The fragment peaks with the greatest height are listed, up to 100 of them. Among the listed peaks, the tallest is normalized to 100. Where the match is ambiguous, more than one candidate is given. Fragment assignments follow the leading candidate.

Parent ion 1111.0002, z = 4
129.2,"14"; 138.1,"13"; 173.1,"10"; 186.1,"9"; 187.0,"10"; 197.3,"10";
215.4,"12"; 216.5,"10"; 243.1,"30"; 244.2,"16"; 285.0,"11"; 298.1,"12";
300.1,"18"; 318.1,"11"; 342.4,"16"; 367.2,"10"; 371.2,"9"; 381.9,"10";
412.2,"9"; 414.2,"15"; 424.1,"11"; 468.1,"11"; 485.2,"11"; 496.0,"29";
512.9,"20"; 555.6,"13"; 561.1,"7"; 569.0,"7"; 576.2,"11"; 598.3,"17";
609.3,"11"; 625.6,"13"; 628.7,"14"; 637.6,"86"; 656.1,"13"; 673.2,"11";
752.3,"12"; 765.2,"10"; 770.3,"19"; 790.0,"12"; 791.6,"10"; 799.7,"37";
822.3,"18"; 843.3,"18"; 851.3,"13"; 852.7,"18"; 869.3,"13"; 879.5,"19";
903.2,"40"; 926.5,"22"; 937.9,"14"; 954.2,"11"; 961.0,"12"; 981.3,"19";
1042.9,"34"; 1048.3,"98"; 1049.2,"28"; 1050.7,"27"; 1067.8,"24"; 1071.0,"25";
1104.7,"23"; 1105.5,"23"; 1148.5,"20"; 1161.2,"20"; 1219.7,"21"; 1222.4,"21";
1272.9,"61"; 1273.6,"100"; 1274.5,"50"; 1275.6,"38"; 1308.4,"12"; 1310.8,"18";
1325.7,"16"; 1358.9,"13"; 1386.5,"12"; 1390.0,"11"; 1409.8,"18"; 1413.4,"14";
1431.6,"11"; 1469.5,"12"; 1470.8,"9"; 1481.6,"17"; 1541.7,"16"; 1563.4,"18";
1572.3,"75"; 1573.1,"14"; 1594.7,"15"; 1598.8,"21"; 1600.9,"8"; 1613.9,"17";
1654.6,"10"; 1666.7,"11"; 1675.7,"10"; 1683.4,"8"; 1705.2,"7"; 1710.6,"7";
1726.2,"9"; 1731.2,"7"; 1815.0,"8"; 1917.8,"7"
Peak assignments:
y4: 561.1
y11: 1273.6
y11++: 637.6
y12 +I: 1386.5
y14 +PN(deam): 1598.8
y14++: 799.7
y27++: 1572.3
y29++ +GM: 1666.7
y34+++: 1272.9
b2 +LE: 243.1
b4 +NG: 414.2
b27++: 1470.8
b6-NH3: 609.3
a5: 485.2
y11 13C: 1274.5
Putative peptide: LENGVLGNALEGMPEDDEEEAEKEEDPN(deam)IPSADNLDEKER (70%) / LENGVLGNALEGMPEDDEEEAEKEEDPNIPSADNLDEKER with an M+1 precursor (10%)
Either deamidation, or the instrument picked a heavier isotope.

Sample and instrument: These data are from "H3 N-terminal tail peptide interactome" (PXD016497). Source species: Xenopus laevis. Sample details: material: egg extract; extract: biotinylated H3.3 N-terminal tail peptide pull-down, streptavidin beads. Protease used: trypsin. Which instrument and fragmentation? Orbitrap Fusion and HCD. Low-resolution MS/MS; allow 0.5 m/z on fragment masses.